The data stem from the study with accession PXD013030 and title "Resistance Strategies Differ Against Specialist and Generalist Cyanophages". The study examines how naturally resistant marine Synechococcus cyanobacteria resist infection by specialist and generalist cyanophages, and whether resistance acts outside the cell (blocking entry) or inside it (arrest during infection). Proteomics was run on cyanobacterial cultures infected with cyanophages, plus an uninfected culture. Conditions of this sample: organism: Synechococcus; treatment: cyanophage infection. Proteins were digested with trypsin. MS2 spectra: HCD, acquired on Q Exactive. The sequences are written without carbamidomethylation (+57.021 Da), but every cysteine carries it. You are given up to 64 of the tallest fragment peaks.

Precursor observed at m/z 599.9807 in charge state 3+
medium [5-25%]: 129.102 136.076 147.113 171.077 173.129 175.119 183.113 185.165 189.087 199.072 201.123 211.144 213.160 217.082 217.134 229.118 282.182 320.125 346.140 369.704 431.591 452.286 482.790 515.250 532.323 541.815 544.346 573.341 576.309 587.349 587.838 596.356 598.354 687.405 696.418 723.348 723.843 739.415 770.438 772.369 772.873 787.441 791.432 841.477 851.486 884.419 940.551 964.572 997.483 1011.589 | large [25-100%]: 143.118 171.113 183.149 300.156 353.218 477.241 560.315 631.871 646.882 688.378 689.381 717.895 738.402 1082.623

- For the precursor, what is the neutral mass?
  Neutral mass = 3 × (m/z − 1.00728) = 1796.920 Da.

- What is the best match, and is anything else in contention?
  - ESFGDAQVLLHGLQQR (0.99)

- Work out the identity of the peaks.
  717.895 (y13 2+) | 631.871 (y11 2+) | 689.381 (y12 2+) | 738.402 (y6) | 851.486 (y7) | 791.432 (y14 2+) | 964.572 (y8) | 175.119 (y1) | 199.072 (b2-H2O) | 532.323 (y9 2+) | 587.838 (y10-NH3 2+) | 369.704 (y6 2+) | 189.087 (a2) | 320.125 (internal-FGD) | 217.082 (b2) | 596.356 (y10 2+) | 482.790 (y8 2+) | 346.140 (b3-H2O)

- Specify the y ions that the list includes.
  y1, y6, y7, y8, y9, y10, y11, y12, y13 and y14.